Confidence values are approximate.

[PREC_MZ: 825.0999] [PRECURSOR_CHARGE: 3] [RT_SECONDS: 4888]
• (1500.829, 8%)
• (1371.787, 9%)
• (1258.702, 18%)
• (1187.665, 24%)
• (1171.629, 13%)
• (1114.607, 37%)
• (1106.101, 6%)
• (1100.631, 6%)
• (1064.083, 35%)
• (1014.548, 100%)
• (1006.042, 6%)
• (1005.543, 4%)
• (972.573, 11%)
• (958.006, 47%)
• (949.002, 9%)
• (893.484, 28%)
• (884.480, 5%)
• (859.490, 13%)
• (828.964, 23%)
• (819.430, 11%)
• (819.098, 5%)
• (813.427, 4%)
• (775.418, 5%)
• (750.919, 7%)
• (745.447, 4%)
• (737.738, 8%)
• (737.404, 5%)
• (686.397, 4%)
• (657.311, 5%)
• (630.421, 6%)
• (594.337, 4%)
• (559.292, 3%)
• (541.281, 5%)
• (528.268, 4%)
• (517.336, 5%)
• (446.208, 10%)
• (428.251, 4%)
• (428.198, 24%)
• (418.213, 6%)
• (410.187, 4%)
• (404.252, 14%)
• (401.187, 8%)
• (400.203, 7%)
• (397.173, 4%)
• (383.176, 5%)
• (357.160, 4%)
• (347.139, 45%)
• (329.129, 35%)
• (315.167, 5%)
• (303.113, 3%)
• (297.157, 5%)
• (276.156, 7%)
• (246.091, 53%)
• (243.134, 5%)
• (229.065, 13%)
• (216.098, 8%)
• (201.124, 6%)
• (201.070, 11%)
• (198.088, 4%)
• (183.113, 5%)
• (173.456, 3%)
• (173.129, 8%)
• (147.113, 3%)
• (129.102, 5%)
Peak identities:
129.102 y(1)-H2O+
147.113 y(1)+
173.129 int TV-CO
183.113 int TV-H2O
198.088 int NT-H2O
201.124 int TV
216.098 int NT
229.065 b(2)-NH3+
243.134 int LE
246.091 b(2)+
276.156 y(2)+
297.157 int NTV-H2O
315.167 int NTV
329.129 b(3)-H2O+
347.139 b(3)+
404.252 y(3)+
418.213 a(4)+
428.198 b(4)-H2O+
428.251 int NTVL
446.208 b(4)+
517.336 y(4)+
541.281 b(5)-H2O+
559.292 b(5)+
594.337 y(10)++
630.421 y(5)+
686.397 y(12)++
745.447 y(6)+
750.919 y(13)++
819.098 p-H2O+++
819.430 p-NH3+++
828.964 y(15)++
859.490 y(7)+
884.480 y(16)-H2O++
893.484 y(16)++
949.002 y(17)-H2O++
958.006 y(17)++
972.573 y(8)+
1005.543 y(18)-H2O++
1006.042 y(18)-NH3++
1014.548 y(18)++
1064.083 y(19)++
1100.631 y(9)+
1106.101 y(20)-NH3++
1114.607 y(20)++
1171.629 y(21)++
1187.665 y(10)+
1258.702 y(11)+
1371.787 y(12)+
1500.829 y(13)+
Proposed peptides:
  MNTVLEEGVELASQINDLLKEK [high]
Matched intensity: 90% | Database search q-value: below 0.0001 | Neutral mass: 2472.278 Da

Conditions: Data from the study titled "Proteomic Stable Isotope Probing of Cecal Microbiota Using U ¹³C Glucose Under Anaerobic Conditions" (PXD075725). Proteins extracted from anaerobic cultures, FASP trypsin digestion (30 kDa filters), desalted; 1 µg peptides on XSelect CSH C18 nanoLC, 90 min gradient, Orbitrap Fusion DDA, HCD MS2 at 30,000 resolution, 5 m/z isolation window. Enzymatic digestion was performed using trypsin. Spectra were acquired by HCD fragmentation; the instrument was Orbitrap Fusion Lumos.